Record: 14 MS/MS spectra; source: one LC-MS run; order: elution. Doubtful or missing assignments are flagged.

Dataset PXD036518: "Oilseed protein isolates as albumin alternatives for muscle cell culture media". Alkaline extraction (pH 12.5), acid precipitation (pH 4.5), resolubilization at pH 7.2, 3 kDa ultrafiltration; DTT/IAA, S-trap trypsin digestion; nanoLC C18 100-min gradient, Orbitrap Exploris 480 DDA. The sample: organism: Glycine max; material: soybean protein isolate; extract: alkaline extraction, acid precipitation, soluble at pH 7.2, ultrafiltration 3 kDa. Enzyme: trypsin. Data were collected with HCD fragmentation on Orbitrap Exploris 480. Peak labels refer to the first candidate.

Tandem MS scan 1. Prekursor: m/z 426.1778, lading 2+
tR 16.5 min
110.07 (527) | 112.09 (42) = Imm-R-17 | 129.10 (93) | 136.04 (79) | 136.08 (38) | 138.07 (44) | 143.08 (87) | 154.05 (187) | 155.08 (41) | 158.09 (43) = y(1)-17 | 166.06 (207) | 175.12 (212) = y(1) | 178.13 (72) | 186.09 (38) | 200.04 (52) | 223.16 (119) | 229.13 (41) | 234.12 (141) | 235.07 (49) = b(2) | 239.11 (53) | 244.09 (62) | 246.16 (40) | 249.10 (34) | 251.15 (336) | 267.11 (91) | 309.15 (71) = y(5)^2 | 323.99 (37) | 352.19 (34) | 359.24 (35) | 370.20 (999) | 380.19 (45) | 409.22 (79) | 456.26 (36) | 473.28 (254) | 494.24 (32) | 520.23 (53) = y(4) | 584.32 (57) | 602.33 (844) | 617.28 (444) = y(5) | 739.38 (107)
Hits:
1) SM[Oxidation]PGQC[Carbamidomethyl]R, probability 0.45
Neutral mass: 850.341 Da

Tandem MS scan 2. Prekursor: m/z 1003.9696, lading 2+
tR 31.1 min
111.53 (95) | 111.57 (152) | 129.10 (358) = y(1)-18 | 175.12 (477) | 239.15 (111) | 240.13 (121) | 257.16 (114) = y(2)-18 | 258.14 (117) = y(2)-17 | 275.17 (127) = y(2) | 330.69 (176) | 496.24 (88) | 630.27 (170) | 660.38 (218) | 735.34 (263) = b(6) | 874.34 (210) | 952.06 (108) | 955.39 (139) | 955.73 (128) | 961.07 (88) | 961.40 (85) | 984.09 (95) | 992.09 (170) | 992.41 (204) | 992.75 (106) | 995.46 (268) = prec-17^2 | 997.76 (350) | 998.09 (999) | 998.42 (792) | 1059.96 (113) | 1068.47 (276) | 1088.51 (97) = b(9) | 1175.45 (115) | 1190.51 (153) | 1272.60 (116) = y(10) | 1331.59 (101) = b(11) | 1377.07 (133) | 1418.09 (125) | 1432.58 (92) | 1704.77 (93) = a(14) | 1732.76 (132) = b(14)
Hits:
1) FSSREQPQQNEC[Carbamidomethyl]QIQK, probability 0.90
Molecular formula: C82H131N27O30S
Neutral mass: 2005.925 Da
Termini: one end was not made by the enzyme
Residues whose order the peaks leave open: F1-Q6, P7-Q9, N10-E11, C12-I14, Q15-K16

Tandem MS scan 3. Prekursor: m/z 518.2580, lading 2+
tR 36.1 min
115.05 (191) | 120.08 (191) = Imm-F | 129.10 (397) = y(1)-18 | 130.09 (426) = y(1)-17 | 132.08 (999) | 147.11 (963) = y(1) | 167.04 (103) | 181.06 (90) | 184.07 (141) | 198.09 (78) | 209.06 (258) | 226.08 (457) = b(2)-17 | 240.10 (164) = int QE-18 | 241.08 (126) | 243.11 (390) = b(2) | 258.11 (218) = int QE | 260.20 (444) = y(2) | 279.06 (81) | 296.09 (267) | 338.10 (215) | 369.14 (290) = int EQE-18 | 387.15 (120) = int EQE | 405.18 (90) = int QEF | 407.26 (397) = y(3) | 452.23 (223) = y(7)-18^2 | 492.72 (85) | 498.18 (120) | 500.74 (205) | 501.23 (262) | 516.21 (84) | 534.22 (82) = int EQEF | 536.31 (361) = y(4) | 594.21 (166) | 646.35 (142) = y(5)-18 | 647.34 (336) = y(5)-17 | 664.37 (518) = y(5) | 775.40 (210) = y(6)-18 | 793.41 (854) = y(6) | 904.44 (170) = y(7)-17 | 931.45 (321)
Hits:
1) NQEQEFLK, probability 0.99
Molecular formula: C45H70N12O16
Neutral mass: 1034.501 Da
Termini: one end was not made by the enzyme
Residues whose order the peaks leave open: N1-Q2

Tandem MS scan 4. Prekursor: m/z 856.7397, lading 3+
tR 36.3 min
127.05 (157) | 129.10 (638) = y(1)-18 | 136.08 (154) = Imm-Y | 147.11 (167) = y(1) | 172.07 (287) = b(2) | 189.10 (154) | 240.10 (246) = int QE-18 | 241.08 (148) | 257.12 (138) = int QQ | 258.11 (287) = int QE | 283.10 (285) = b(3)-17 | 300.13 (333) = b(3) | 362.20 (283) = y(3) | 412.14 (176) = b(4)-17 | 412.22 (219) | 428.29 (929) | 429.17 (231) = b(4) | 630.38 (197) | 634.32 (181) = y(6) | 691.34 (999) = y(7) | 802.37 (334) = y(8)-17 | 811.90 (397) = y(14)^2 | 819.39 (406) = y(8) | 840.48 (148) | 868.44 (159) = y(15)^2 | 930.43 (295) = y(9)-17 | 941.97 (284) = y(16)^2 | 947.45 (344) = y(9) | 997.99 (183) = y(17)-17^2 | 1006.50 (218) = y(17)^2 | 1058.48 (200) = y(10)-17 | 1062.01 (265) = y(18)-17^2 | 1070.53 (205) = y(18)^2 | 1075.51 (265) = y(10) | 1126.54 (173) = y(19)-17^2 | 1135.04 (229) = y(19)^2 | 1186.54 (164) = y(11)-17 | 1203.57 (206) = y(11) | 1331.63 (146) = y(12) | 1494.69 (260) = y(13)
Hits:
1) GNQEQEFLKYQQQQQGGSQSQK, probability 0.99
Molecular formula: C107H166N34O40
Neutral mass: 2567.197 Da
Termini: one end was not made by the enzyme
Residues whose order the peaks leave open: G1-N2, G17-Q19, S20-Q21

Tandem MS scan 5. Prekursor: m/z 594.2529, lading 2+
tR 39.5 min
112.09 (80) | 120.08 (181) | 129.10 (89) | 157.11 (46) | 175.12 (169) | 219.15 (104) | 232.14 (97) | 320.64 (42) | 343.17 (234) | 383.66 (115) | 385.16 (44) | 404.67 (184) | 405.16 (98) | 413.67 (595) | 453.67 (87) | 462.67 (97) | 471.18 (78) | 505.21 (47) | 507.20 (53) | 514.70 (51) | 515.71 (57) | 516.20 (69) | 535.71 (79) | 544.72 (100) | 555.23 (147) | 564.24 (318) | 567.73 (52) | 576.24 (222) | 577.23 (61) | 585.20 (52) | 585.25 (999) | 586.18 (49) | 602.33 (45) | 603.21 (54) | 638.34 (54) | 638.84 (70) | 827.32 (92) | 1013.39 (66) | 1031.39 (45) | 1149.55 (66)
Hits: none found
Neutral mass: 1186.491 Da

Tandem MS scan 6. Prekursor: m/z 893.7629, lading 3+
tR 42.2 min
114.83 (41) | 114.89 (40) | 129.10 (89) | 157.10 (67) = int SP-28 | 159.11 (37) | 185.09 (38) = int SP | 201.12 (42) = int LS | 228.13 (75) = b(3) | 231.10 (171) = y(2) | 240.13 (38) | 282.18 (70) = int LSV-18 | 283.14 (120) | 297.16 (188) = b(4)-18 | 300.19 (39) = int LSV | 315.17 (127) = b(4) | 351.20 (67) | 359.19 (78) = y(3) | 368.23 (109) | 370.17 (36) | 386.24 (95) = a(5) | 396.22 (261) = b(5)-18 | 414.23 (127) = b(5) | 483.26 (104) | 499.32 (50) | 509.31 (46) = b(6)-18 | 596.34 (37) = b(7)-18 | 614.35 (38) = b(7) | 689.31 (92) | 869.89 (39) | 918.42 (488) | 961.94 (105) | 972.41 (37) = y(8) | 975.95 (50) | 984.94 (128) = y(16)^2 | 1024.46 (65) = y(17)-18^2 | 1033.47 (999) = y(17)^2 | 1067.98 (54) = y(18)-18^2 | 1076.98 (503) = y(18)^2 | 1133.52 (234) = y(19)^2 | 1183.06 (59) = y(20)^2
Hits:
1) GGLSVISPPTEEQQQRPEEEEKPD, probability 0.90
Molecular formula: C112H179N31O45
Neutral mass: 2678.267 Da
Termini: one end was not made by the enzyme
Residues whose order the peaks leave open: G1-L3, P9-R16, P17-E21, P23-D24

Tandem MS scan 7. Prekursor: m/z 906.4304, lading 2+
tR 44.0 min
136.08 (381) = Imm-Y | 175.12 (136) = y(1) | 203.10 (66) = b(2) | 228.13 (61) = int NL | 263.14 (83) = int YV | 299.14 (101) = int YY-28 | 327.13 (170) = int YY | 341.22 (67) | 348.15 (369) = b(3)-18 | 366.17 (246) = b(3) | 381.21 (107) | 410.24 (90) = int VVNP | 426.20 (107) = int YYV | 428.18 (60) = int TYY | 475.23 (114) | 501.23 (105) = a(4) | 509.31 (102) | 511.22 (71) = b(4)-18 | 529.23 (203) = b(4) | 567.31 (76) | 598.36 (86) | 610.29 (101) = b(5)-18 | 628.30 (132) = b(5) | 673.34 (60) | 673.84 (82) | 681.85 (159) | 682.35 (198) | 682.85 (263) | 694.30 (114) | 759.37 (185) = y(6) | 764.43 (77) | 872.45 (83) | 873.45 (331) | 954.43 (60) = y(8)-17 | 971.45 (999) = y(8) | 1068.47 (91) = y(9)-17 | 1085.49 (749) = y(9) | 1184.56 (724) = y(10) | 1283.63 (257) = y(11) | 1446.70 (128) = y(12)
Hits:
1) TTYYVVNPDNNENLR, probability 0.99
Molecular formula: C78H118N22O28
Neutral mass: 1810.846 Da
Termini: one end was not made by the enzyme
Residues whose order the peaks leave open: P8-D9, N10-L14

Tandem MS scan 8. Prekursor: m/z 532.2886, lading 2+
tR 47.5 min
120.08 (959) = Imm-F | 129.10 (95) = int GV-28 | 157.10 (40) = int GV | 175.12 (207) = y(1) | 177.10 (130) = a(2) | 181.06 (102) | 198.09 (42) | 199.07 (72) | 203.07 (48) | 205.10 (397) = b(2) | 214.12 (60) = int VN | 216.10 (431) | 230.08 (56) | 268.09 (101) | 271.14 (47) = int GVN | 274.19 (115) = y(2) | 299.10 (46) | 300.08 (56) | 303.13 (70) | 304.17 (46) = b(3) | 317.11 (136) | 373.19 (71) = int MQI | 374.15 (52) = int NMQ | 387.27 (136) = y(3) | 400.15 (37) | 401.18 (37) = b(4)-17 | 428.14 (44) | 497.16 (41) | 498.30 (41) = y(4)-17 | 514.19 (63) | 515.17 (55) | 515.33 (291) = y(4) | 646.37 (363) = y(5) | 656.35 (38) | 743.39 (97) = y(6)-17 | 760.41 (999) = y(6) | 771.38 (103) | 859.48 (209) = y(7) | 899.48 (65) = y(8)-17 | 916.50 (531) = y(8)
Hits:
1) FGVNMQIVR, probability 0.99
Molecular formula: C47H78N14O12S
Neutral mass: 1062.563 Da
Termini: one end was not made by the enzyme
Residues whose order the peaks leave open: none

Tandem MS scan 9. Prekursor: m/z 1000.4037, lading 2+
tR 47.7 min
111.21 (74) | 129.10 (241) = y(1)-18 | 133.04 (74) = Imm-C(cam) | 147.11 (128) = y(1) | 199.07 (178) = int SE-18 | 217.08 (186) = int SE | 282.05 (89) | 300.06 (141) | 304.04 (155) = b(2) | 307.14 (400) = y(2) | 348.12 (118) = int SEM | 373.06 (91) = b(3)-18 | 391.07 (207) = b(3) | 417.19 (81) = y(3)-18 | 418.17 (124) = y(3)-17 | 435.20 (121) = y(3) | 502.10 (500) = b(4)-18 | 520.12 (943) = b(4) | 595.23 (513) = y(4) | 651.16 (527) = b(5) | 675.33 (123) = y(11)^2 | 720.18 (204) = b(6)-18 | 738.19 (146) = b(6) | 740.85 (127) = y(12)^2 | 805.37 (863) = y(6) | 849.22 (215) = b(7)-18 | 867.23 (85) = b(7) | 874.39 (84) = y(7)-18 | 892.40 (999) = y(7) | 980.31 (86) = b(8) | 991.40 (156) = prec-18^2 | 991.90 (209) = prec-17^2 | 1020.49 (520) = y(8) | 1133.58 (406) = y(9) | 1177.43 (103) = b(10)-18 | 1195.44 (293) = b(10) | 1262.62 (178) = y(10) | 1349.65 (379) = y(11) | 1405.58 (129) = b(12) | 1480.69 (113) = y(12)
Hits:
1) C[Pyro-carbamidomethyl]C[Carbamidomethyl]SEMSELKSPIC[Carbamidomethyl]QC[Carbamidomethyl]K, probability 0.90
Neutral mass: 1998.793 Da
Residues whose order the peaks leave open: C1-C2, P11-I12

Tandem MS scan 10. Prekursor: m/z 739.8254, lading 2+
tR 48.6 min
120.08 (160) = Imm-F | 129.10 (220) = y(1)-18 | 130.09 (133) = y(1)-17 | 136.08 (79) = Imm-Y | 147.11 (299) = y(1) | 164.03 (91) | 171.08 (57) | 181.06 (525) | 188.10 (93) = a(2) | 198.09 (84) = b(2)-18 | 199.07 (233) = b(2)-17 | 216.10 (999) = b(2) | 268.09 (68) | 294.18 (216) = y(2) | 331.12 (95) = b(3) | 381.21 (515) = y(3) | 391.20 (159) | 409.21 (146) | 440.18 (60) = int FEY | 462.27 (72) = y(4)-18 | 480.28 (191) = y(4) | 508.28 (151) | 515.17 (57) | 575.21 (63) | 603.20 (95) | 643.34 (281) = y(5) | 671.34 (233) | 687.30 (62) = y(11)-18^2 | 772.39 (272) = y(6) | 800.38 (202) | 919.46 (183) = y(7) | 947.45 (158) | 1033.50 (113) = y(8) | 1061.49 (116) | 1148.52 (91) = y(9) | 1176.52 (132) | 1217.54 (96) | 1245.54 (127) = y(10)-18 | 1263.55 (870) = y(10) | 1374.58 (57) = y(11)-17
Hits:
1) SQS[Formyl]DNFEYVSFK, probability 0.55
2) SQSDNFEYVS[Formyl]FK, probability 0.30
These differ only in where the modification sits.
Neutral mass: 1477.636 Da

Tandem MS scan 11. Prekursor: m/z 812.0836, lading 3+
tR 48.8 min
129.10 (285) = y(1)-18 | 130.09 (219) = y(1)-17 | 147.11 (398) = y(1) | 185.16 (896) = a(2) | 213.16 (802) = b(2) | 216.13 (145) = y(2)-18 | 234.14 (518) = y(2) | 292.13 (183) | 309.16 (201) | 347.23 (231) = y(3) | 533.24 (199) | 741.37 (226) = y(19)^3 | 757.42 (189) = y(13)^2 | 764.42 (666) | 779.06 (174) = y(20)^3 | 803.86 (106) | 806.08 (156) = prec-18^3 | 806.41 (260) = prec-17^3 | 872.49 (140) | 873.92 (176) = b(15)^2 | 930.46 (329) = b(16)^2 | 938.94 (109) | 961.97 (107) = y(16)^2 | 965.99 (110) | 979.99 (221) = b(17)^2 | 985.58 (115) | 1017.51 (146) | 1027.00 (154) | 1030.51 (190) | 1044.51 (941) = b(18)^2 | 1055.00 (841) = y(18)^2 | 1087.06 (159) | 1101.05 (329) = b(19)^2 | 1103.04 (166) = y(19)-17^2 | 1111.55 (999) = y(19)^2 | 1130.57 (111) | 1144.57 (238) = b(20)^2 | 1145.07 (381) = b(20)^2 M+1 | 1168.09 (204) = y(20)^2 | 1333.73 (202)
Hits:
1) VLLGEEEEQRQQEGVIVELSK and a sodium ion in place of a proton (+21.982 Da), position not fixed by the fragments, probability 0.90
Neutral mass: 2433.229 Da

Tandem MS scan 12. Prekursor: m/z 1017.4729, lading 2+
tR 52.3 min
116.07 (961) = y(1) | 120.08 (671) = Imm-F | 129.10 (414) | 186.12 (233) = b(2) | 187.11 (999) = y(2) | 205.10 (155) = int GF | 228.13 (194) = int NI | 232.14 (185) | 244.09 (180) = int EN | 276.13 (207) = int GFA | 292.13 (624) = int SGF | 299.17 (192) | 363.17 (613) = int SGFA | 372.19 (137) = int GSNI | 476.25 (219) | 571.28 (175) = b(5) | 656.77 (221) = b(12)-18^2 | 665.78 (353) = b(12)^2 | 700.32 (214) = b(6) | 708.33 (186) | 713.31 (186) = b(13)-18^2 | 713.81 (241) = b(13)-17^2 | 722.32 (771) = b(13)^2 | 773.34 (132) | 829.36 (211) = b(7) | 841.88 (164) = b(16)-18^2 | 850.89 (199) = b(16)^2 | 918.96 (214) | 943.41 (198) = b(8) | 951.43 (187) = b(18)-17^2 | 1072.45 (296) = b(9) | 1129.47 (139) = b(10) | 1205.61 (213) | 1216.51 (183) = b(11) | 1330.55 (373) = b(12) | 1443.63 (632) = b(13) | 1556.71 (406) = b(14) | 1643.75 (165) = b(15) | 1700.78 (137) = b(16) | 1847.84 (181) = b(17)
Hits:
1) GKQQEEENEGSNILSGFAP, probability 0.99
Molecular formula: C85H132N24O34
Neutral mass: 2032.931 Da
Termini: one end was not made by the enzyme
Residues whose order the peaks leave open: G1-K2, Q3-E5

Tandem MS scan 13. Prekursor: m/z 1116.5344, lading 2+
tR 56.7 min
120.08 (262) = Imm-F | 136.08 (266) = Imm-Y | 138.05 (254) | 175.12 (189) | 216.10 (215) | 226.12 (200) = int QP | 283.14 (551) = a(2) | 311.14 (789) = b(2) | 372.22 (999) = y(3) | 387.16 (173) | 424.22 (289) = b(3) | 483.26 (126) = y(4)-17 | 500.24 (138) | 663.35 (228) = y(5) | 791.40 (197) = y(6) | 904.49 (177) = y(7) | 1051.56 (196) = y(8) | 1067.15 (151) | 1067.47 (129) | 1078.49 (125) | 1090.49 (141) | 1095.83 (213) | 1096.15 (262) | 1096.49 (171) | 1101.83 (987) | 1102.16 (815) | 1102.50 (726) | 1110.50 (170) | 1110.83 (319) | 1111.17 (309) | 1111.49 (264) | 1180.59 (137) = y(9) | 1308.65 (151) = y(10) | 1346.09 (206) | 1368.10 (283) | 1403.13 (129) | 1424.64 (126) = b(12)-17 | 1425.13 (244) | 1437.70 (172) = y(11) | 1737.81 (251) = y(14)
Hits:
1) FYLAGN[Deamidated]QEQEFLQYQPQK, probability 0.70
2) FYLAGNQ[Deamidated]EQEFLQYQPQK, probability 0.25
These differ only in where the modification sits.
Neutral mass: 2231.054 Da

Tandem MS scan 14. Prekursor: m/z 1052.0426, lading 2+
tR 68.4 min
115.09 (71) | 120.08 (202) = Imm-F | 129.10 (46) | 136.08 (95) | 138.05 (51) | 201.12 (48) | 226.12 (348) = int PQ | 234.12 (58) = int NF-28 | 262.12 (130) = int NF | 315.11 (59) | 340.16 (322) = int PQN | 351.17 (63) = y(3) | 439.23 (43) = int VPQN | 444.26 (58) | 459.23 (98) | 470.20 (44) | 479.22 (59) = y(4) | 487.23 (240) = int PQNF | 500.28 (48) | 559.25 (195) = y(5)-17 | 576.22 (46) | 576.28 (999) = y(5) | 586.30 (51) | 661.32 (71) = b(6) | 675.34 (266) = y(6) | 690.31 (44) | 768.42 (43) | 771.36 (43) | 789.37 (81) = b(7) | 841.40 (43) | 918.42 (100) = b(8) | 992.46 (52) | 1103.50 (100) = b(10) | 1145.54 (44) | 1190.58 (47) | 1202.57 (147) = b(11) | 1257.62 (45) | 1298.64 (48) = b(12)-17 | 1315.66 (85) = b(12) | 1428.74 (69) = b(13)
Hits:
1) VFDGELQEGQVLIVPQNFA, probability 0.99
Molecular formula: C96H147N23O30
Neutral mass: 2102.071 Da
Termini: one end was not made by the enzyme
Residues whose order the peaks leave open: V1-L6, G9-Q10, N17-A19